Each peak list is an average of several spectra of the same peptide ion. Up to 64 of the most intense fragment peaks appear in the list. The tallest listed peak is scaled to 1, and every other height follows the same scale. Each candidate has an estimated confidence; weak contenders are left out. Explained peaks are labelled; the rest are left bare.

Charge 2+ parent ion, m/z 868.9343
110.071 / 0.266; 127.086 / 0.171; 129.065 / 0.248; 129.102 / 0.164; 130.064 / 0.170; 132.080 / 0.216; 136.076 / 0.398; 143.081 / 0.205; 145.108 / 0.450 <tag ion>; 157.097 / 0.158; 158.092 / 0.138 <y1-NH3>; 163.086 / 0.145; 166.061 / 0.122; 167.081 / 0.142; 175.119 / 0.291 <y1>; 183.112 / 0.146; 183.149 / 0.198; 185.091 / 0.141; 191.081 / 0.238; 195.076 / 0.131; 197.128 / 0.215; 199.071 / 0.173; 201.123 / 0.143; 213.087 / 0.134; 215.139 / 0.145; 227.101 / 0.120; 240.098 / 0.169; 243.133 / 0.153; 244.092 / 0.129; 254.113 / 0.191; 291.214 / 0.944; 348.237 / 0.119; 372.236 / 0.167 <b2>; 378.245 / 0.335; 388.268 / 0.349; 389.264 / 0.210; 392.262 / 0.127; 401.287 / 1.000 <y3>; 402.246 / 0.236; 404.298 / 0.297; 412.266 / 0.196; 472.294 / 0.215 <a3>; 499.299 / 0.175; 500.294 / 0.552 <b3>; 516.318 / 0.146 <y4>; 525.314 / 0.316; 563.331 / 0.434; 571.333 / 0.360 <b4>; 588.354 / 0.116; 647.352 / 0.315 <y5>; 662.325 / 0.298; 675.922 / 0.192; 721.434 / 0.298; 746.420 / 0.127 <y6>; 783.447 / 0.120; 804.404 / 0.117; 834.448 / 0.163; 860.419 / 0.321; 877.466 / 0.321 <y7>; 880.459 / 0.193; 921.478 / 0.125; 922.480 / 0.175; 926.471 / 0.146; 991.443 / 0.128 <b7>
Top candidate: (+144.10)-VQQAC(+57.02)EMVMDILR 99%
Calculated mass: 1735.8541 Da
Intensity explained: 28%

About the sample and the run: The sample was taken from Plasmodium falciparum. Acquired with HCD fragmentation.